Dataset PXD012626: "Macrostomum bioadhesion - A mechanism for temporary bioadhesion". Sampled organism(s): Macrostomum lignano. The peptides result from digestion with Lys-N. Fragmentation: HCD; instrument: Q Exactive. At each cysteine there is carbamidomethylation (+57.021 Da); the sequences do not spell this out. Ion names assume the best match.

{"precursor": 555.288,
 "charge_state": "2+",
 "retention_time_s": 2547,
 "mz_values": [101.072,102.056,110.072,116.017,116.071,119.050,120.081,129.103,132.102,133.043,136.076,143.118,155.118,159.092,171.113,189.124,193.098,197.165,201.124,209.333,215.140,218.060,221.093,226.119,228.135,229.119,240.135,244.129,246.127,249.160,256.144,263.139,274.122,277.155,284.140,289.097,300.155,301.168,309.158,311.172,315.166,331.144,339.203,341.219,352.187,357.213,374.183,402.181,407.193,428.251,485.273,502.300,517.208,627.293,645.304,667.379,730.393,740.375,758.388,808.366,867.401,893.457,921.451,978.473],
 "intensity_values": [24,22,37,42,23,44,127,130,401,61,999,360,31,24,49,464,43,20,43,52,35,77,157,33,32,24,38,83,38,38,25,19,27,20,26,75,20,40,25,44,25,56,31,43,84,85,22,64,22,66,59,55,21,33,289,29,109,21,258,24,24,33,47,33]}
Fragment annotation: Y immonium at 136.076, y(2) at 189.124, y(1) at 132.102, b(6) at 645.304, b(7) at 758.388, internal YG at 221.093, a(7) at 730.393, b(3) at 357.213, y(3) at 352.187, b(2) at 244.129, internal GC at 218.060, internal AGC at 289.097, b(4) at 428.251, internal LAGC at 402.181, C(cam) immonium at 133.043, b(5) at 485.273, internal GCI at 331.144, y(2)-18 at 171.113, b(8) at 921.451, internal YG-28 at 193.098, internal DL-28 at 201.124, internal IY-28 at 249.160, internal CI-28 at 246.127, b(6)-18 at 627.293, b(9) at 978.473, b(2)-18 at 226.119, a(8) at 893.457, b(3)-18 at 339.203, internal CI at 274.122, internal DL at 229.119, b(7)-18 at 740.375, internal IY at 277.155, internal DLA at 300.155
Candidates, best first:
1. KDLAGCIYGL (very strong)
PTMs: only the fixed ones; Elemental formula: C49H80N12O15S; Cleavages seen: 8 of 9; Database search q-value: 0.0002; Precursor neutral mass: 1108.561 Da; Order not fixed by the main ion series: K1-D2